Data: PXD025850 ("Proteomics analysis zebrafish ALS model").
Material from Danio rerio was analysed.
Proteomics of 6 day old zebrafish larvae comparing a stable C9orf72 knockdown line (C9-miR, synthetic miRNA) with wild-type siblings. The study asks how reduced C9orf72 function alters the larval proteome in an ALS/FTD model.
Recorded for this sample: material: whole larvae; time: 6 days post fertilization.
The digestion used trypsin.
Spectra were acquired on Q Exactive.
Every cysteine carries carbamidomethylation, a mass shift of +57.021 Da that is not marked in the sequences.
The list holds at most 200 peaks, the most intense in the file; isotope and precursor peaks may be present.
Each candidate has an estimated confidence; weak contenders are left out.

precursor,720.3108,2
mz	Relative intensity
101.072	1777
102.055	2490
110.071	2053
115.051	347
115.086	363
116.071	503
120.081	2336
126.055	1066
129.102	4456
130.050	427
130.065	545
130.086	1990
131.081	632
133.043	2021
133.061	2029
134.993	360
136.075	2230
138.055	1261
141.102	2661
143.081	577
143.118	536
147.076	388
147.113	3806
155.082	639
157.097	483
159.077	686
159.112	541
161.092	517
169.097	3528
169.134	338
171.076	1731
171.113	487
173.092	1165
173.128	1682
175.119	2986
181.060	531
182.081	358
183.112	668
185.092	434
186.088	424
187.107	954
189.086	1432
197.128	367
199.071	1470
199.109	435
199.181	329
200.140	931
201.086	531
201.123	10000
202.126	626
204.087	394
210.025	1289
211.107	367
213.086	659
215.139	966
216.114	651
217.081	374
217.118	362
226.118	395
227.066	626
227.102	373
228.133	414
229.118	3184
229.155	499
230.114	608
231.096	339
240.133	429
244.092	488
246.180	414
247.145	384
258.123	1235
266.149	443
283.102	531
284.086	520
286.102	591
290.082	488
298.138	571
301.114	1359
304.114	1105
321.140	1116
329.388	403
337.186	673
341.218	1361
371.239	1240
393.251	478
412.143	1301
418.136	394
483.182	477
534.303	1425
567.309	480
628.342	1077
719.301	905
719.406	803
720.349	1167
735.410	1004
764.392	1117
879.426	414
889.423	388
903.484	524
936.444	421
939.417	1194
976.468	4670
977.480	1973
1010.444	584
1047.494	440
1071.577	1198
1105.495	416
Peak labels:
m/z 976.468: y8
m/z 175.119: y1
m/z 102.055: Imm-E
m/z 136.075: Imm-Y
m/z 133.043: Imm-C(cam)
m/z 171.076: b2-H2O
m/z 189.086: b2
m/z 534.303: y4
m/z 371.239: y3
m/z 764.392: y6
m/z 304.114: b3
m/z 286.102: b3-H2O
m/z 161.092: a2
m/z 879.426: y7
Proposed sequence: TSDCPDTEYPVR
Estimated confidence: confident
PTMs: only the fixed ones | Elemental formula: C59H90N16O24S | Precursor mass error: +2.5 ppm | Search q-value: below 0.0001 | Neutral mass: 1438.607 Da